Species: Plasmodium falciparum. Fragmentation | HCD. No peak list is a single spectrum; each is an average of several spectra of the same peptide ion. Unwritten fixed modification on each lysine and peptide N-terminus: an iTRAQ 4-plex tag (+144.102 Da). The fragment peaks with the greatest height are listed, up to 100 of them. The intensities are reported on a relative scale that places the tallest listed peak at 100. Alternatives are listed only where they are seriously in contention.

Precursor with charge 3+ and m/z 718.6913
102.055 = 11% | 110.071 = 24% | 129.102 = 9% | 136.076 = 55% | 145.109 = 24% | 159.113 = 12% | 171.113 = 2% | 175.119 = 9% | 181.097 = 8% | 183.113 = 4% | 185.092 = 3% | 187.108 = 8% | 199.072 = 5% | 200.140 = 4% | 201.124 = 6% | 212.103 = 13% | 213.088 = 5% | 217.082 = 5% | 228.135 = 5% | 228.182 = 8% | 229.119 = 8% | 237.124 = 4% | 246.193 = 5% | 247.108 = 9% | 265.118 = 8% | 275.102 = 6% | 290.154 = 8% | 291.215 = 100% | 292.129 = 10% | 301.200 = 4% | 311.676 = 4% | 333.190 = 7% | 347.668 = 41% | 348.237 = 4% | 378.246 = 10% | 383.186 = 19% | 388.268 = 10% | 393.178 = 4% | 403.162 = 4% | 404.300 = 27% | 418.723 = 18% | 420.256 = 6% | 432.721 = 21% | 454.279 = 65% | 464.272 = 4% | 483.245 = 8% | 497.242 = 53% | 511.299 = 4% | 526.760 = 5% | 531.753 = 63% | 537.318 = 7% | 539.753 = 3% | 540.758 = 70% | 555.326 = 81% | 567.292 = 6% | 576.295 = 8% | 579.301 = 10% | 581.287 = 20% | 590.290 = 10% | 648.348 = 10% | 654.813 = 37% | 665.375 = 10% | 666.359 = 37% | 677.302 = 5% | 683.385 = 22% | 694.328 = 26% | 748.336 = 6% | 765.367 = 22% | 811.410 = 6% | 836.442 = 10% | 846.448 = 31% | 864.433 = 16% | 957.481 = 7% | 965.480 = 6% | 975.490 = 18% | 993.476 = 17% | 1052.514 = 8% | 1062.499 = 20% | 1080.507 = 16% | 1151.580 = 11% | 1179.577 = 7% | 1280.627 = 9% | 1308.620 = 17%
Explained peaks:
y1: 291.215
y2: 454.279
y3: 555.326
y4: 683.385
y5: 846.448
y6: 975.490
b2: 464.272
b3: 579.301
b3++: 290.154
b4: 694.328
b4++: 347.668
b5: 765.367
b5++: 383.186
b6: 864.433
b6++: 432.721
b7: 993.476
b7++: 497.242
b8: 1080.507
b8++: 540.758
b9: 1179.577
b9++: 590.290
b10: 1308.620
b10++: 654.813
y3-H2O: 537.318
y4-H2O: 665.375
y4-NH3: 666.359
y4-H2O++: 333.190
y6-H2O: 957.481
b4-NH3: 677.302
b5-NH3: 748.336
b8-H2O: 1062.499
b8-H2O++: 531.753
a6: 836.442
a7: 965.480
a8: 1052.514
a9: 1151.580
a10: 1280.627
int. SV-CO: 159.113
int. AV: 171.113
int. SV: 187.108
int. ES-H2O: 199.072
int. VE-CO: 201.124
int. ES: 217.082
int. VE: 229.119
int. TY-CO: 237.124
int. TY-H2O: 247.108
int. TY: 265.118
int. YQ: 292.129
int. YQT: 393.178
E immonium: 102.055
Y immonium: 136.076
whole tag: 145.109
Rank 1: YRDDAVESVEYQTYK
Confidence: 99%
Other candidates: none in contention
Chemical formula: C90[13C]6H144N22[15N]2O32; Bonds covered: 13 of 14; Protein match: Falcilysin (FLN, Q76NL8); Residues: 330-344; Species: Plasmodium falciparum; Residues whose order the peaks leave open: Y1-R2